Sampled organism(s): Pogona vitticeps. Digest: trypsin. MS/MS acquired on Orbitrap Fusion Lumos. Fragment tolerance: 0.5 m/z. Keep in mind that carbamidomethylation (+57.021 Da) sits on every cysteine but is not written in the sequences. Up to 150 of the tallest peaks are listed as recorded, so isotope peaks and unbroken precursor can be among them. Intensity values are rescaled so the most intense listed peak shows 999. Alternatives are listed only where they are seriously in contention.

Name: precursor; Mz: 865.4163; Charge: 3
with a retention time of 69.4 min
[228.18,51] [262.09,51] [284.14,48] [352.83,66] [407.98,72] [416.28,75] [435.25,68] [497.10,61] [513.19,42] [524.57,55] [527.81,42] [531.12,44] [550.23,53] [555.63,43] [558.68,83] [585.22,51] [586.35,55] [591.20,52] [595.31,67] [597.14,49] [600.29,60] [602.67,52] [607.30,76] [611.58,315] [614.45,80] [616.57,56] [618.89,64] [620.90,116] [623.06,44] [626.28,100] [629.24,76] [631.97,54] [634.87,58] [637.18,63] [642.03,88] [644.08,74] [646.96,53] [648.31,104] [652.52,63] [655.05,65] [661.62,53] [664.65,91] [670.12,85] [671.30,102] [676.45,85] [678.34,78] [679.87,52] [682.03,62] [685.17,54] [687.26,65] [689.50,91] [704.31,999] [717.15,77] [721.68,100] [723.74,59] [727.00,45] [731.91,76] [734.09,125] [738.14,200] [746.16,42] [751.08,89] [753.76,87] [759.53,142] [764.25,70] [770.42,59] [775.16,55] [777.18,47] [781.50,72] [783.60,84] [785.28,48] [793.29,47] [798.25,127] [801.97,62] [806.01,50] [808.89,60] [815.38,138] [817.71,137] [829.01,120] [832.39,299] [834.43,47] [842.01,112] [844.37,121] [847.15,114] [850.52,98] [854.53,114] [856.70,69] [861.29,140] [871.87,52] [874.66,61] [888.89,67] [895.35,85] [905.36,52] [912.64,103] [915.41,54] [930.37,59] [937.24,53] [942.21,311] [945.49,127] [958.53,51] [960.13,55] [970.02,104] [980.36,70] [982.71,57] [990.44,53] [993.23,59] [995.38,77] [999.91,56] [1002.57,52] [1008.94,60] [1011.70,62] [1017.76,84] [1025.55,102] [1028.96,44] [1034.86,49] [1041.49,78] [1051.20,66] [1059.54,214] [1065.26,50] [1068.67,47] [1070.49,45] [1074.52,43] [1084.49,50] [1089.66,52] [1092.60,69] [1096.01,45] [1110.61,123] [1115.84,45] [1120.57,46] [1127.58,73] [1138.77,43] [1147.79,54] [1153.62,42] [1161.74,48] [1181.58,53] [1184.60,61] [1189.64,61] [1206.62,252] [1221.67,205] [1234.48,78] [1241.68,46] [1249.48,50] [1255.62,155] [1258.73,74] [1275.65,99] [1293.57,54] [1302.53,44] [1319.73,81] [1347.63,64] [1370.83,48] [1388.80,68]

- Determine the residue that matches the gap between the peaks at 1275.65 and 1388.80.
  Observed 113.15, residue mass 113.08, matched to leucine or isoleucine (L/I).

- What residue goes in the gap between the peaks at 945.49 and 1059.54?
  It works out to 114.05, which fits asparagine (N) (residue mass 114.04).

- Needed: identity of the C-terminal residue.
  Arginine, i.e. R.

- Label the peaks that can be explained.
  y3 +MER at 435.25; y4 +D at 550.23; y5 +G at 607.30; y6 +P at 704.31; y7 +Q at 832.39; y8 +L at 945.49; y9 +N at 1059.54; y10 +F at 1206.62; y11 +I at 1319.73; y12++ +F at 734.09; y14++ +ES at 842.01; b4 at 416.28; b11 at 1275.65; b12 +I at 1388.80; y7-NH3 at 815.38; b3-H2O at 284.14; b10-H2O at 1110.61; b13-H2O++ at 759.53

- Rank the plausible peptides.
  STLNPVWNESFIFNLQPGDMER (99%)

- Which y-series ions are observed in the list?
  y3, y4, y5, y6, y7, y8, y9, y10, y11, y12 and y14.

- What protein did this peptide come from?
  Protein kinase C (PRKCG, A0A6J0TJ28), residues 216 to 237.

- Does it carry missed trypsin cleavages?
  No, none.